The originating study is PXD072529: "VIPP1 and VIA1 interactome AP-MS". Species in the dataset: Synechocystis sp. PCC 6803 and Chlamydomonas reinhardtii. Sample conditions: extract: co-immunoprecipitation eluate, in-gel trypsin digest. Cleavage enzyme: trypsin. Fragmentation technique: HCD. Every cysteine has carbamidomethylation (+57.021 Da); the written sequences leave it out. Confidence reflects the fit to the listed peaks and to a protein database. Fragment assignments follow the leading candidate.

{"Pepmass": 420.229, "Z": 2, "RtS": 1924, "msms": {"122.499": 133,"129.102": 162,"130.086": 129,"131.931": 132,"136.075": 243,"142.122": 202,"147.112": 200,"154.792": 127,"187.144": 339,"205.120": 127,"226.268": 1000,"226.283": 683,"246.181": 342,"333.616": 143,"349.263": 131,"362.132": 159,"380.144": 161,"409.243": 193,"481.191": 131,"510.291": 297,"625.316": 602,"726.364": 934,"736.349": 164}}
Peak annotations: 147.112 y1; 246.181 y2; 409.243 y3; 510.291 y4; 625.316 y5; 726.364 y6; 129.102 y1-H2O; 130.086 y1-NH3; 187.144 a2; 362.132 int DTY-H2O; 380.144 int DTY; 481.191 int TDTY; 136.075 imm. Y
Ranking:
* LTDTYVK - 0.99
Modified residues: none
Chemical formula: C38H62N8O13
Theoretical neutral mass: 838.4436 Da
Intensity explained: 58%
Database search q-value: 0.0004
Protein's organism: Chlamydomonas reinhardtii
Observed mass: 838.443 Da